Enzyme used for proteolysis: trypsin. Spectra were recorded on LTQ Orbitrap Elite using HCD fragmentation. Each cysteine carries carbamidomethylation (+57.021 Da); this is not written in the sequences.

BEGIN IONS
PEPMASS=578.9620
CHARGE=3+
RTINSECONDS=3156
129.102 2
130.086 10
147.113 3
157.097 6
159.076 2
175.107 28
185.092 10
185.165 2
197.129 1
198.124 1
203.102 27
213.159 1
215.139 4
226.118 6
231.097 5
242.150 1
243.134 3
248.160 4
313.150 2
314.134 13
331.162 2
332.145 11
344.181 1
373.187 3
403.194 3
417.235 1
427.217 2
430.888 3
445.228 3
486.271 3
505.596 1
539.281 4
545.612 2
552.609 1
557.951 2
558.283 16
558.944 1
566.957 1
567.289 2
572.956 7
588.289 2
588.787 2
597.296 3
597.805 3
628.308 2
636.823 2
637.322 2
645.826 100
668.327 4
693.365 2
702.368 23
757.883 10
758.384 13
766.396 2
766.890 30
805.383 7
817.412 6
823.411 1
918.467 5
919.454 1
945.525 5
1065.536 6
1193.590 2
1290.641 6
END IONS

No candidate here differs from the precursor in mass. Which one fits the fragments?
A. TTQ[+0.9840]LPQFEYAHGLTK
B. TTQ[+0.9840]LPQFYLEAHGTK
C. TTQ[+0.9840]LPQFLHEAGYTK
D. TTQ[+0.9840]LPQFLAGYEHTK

TTQ[+0.9840]LPQFLHEAGYTK, listed as C. Tally of matched b and y ions: 14 for A, 14 for B, 18 for C and 16 for D.

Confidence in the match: almost certain, 99%
Identified fragments:
129.102	y1-H2O
130.086	y1-NH3
147.113	y1
175.107	a2
185.092	b2-H2O
198.124	internal PQ-CO
203.102	b2
215.139	internal Q[+0.9840]L-CO
226.118	internal PQ
231.097	internal TQ[+0.9840]
243.134	internal Q[+0.9840]L
248.160	y2
314.134	b3-H2O
332.145	b3
344.181	internal TQ[+0.9840]L
373.187	internal PQF
403.194	y7²⁺
417.235	a4
427.217	b4-H2O
445.228	b4
486.271	internal LPQF
539.281	y5
572.956	parent-H2O³⁺
588.289	y10-H2O²⁺
588.787	y10-NH3²⁺
597.296	y10²⁺
636.823	y11-H2O²⁺
637.322	y11-H2O²⁺ M+1
645.826	y11²⁺
668.327	y6
693.365	y12-H2O²⁺
702.368	y12²⁺
757.883	y13-H2O²⁺
758.384	y13-H2O²⁺ M+1
766.890	y13²⁺
805.383	y7
817.412	b7
918.467	y8
1065.536	y9
1193.590	y10
1290.641	y11